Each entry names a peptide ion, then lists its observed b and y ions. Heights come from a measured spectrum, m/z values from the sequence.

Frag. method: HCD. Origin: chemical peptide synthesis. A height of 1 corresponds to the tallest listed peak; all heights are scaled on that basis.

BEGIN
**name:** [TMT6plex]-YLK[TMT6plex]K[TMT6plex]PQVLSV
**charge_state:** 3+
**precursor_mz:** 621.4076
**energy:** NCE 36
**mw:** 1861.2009
#|m/z|Intensität|Zuordnung
1|118.09|0.125|y1
2|205.12|0.583|y2
3|318.20|0.042|y3
4|393.23|0.375|b1
5|432.29|0.208|b3^2+
6|610.92|0.791|b4^2+
7|642.38|0.250|y6
8|678.95|0.208|y8^2+
9|723.48|1.000|b6^2+
10|735.49|0.417|y9^2+
11|773.01|0.791|b7^2+
12|829.55|0.542|b8^2+
13|863.58|0.125|b3
14|873.07|0.125|b9^2+
15|999.64|0.208|y7
END

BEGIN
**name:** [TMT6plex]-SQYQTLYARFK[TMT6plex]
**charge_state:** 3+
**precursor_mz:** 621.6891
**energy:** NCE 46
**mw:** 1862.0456
#|m/z|Intensität|Zuordnung
1|317.20|0.390|b1
2|375.74|0.050|y4^2+
3|376.28|0.710|y1
4|445.26|1.000|b2
5|523.34|0.530|y2
6|608.32|0.570|b3
7|736.38|0.610|b4
8|750.48|0.060|y4
9|773.93|0.060|y10^2+
10|837.43|0.460|b5
11|913.55|0.120|y5
12|950.51|0.150|b6
13|1026.63|0.070|y6
14|1113.58|0.080|b7
15|1127.68|0.120|y7
16|1255.74|0.070|y8
17|1418.80|0.070|y9
END

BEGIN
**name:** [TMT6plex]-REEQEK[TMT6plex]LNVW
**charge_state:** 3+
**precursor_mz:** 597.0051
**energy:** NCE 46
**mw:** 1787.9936
#|m/z|Intensität|Zuordnung
1|193.64|0.150|b1^2+
2|205.10|0.370|y1
3|258.16|0.140|b2^2+
4|304.17|0.060|y2
5|322.68|0.330|b3^2+
6|386.27|0.310|b1
7|386.71|0.140|b4^2+
8|451.23|0.430|b5^2+
9|515.31|0.220|b2
10|629.86|0.350|b6^2+
11|644.36|0.560|b3
12|743.42|0.330|b8^2+
13|772.42|0.130|b4
14|901.46|1.000|b5
END

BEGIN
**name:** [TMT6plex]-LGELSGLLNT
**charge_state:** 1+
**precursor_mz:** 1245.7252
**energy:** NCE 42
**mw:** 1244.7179
#|m/z|Intensität|Zuordnung
1|343.25|0.260|b1
2|400.28|0.300|b2
3|529.32|1.000|b3
4|642.40|0.300|b4
5|729.43|0.360|b5
6|786.46|0.480|b6
7|899.54|0.100|b7
8|1012.62|0.010|b8
END

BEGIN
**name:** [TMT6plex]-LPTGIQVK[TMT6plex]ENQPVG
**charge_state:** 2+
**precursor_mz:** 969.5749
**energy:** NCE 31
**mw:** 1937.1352
#|m/z|Intensität|Zuordnung
1|175.11|0.020|y2
2|272.16|0.160|y3
3|343.25|1.000|b1
4|400.22|0.020|y4
5|440.31|0.020|b2
6|541.35|0.040|b3
7|598.38|0.040|b4
8|648.43|0.080|b8^2+
9|711.46|0.070|b5
10|712.95|0.110|b9^2+
11|769.97|0.170|b10^2+
12|798.45|0.180|y13^2+
13|834.00|0.750|b11^2+
14|839.52|0.060|b6
15|882.52|0.060|b12^2+
16|932.06|0.220|b13^2+
17|938.59|0.040|b7
18|1000.56|0.080|y7
19|1099.63|0.040|y8
20|1227.69|0.050|y9
21|1397.80|0.020|y11
22|1424.89|0.010|b9
23|1538.93|0.010|b10
24|1595.90|0.190|y13
25|1666.99|0.010|b11
END

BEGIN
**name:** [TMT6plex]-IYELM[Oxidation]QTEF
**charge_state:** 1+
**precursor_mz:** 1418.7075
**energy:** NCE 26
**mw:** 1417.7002
#|m/z|Intensität|Zuordnung
1|343.25|0.200|b1
2|506.32|0.280|b2
3|635.36|0.780|b3
4|748.44|1.000|b4
5|895.48|0.590|b5
6|1023.54|0.690|b6
7|1076.46|0.130|y8
8|1124.59|0.690|b7
9|1253.63|0.850|b8
END